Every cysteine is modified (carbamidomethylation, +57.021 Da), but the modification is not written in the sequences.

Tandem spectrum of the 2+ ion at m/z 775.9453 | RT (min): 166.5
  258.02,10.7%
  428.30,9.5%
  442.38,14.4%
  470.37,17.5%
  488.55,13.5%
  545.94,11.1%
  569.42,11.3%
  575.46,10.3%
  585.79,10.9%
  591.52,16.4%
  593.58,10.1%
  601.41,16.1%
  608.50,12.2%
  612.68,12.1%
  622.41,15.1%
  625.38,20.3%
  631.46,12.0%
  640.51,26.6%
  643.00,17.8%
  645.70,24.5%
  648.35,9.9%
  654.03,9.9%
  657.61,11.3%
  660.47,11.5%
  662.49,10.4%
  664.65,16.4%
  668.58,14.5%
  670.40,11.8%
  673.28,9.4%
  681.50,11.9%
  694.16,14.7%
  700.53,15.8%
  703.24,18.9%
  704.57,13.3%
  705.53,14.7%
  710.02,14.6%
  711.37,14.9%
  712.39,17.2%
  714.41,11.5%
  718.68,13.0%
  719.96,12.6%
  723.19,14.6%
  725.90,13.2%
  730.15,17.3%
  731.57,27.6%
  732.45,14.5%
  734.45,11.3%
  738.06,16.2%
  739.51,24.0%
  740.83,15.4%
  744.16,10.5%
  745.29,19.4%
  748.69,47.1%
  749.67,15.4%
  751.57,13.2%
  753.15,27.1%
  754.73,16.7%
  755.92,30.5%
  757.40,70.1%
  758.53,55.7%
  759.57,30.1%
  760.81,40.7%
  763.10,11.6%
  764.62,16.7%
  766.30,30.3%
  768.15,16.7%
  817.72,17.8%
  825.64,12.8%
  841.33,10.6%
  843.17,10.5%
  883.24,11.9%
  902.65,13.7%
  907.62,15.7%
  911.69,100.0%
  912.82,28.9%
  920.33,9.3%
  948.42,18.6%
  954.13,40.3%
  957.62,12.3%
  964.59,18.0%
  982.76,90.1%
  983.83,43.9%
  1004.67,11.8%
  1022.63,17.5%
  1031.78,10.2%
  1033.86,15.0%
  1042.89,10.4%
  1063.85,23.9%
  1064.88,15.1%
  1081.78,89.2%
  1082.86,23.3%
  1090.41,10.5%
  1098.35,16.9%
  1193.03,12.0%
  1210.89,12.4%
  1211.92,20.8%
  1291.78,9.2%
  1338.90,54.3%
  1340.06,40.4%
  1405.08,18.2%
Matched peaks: 488.55 -> y4, 601.41 -> y5 +I, 748.69 -> y6 +F, 911.69 -> y7 +Y, 982.76 -> y8 +A, 1081.78 -> y9 +V, 1210.89 -> y10 +E, 1338.90 -> y12 +GA, 470.37 -> b5, 569.42 -> b6 +V, 640.51 -> b7 +A, 1291.78 -> b12, 731.57 -> y6-NH3, 442.38 -> a5, 732.45 -> y6-NH3 iso1, 749.67 -> y6 iso1, 912.82 -> y7 iso1, 983.83 -> y8 iso1, 1082.86 -> y9 iso1, 1340.06 -> y12 iso1
Proposed sequence: IVGAEVAYFIEVLK, firm
Modifications: none | Calculated mass: 1549.8756 Da | Mass error: +0.3 ppm | Matched intensity: 34% | Cleavages seen: 9 of 13 | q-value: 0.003 | Observed mass: 1549.876 Da

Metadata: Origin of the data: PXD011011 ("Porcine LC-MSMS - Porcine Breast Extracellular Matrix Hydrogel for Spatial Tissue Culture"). Material from Sus scrofa domesticus was analysed. Proteomic characterisation of the extracellular matrix extracted from decellularised porcine breast fatty tissue, used to make hydrogels and porous scaffolds for spatial culture of human breast cells. Decellularisation with detergents (conventional method versus a modified method) was followed by protein extraction with a urea/thiourea gradient and LC-MS/MS identification. Breast fatty tissue homogenised, defatted, decellularised with Triton X-100 or CHAPSO plus lipase, lyophilised; ECM proteins extracted with NaCl and urea/thiourea gradient, pooled, dialysed; LC-MS/MS on LTQ Orbitrap Elite. Conditions of this sample: material: decellularized breast fatty tissue extracellular matrix. The sample was digested using trypsin. Recorded on LTQ Orbitrap Elite. Fragments were measured at unit resolution, so match them within 0.5 m/z.